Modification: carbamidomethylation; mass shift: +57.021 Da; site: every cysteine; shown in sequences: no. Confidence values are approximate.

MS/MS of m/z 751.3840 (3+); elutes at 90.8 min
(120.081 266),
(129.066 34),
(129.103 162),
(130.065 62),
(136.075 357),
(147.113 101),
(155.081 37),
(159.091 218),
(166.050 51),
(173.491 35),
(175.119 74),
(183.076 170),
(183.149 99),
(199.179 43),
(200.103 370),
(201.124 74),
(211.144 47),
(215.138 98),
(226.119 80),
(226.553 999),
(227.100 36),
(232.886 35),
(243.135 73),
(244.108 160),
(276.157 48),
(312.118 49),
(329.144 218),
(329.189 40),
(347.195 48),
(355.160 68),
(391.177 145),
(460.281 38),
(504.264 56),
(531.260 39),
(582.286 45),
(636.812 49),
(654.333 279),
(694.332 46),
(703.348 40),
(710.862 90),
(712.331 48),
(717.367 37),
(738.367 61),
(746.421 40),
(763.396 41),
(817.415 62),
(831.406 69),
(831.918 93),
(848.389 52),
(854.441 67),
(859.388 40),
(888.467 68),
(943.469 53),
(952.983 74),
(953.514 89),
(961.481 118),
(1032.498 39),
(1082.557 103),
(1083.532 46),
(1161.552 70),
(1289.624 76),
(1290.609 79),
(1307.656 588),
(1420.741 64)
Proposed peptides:
#1 AQELFGWLPQEVQEHIAEK: 99%
Modified residues: none; Calculated monoisotopic mass: 2251.1273 Da; Intensity explained: 57%; Cleavages seen: 11 of 18; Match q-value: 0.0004; Organism: Fervidobacterium pennivorans; Observed mass: 2251.130 Da; Order not shown by the fragments: A1-Q2, L4-W7, P9-Q10, Q13-H15
Peak annotations: 147.113 (y1) | 276.157 (y2) | 347.195 (y3) | 460.281 (y4) | 854.441 (y7) | 953.514 (y8) | 1082.557 (y9) | 1307.656 (y11) | 654.333 (y11++) | 1420.741 (y12) | 710.862 (y12++) | 200.103 (b2) | 329.144 (b3) | 129.103 (y1-H2O) | 1289.624 (y11-H2O) | 1290.609 (y11-NH3) | 183.076 (b2-NH3) | 312.118 (b3-NH3) | 183.149 (internal-LP-CO) | 211.144 (internal-LP) | 215.138 (internal-EL-CO) | 226.119 (internal-PQ) | 243.135 (internal-EL) | 244.108 (internal-GW) | 355.160 (internal-PQE) | 391.177 (internal-FGW) | 504.264 (internal-LFGW) | 582.286 (internal-PQEVQ) | 120.081 (imm(F)) | 159.091 (imm(W))

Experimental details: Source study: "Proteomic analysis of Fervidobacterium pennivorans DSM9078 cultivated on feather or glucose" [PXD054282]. Sample from Fervidobacterium pennivorans DSM 9078. Sample details: strain: DSM 9078; genome: CP003260. Cleaved with trypsin. Acquisition instrument: Orbitrap Exploris 480.